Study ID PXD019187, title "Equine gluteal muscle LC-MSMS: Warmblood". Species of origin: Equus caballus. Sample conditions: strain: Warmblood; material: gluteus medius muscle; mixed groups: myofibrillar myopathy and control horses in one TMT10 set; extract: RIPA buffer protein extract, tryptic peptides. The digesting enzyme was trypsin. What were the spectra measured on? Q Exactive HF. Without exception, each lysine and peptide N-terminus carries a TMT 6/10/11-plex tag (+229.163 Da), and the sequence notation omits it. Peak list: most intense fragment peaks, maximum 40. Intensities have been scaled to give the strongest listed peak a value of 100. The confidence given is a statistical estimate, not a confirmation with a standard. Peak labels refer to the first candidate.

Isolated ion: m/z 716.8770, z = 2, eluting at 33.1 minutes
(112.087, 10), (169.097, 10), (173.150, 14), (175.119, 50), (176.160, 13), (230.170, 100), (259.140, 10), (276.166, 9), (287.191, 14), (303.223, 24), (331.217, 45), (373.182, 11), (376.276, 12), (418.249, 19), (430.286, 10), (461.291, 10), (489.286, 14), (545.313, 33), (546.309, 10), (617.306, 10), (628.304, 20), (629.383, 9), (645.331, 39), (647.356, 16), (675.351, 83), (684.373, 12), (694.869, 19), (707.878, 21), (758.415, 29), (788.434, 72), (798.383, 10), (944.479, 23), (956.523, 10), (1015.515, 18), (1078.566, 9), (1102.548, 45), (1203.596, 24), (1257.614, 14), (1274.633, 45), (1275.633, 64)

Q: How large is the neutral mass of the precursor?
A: 1431.739 Da, calculated as (m/z − 1.00728) × 2.

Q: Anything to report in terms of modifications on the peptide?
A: No, there is none to report.

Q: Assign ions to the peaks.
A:
112.087,imm R-NH3
169.097,internal PA
175.119,y1+
230.170,cleaved tag
259.140,y2-NH3+
276.166,y2+
303.223,a1+
331.217,b1+
373.182,y3-NH3+
418.249,b2+
461.291,a3+
489.286,b3+
546.309,b4+
628.304,y6-NH3+
645.331,y6+
647.356,a5+
675.351,b5+
707.878,parent-H2O++
758.415,y7+
788.434,b6+
944.479,y9+
956.523,b8+
1015.515,y10+
1102.548,y11+

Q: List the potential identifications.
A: TSAGELPASNTR, 0.99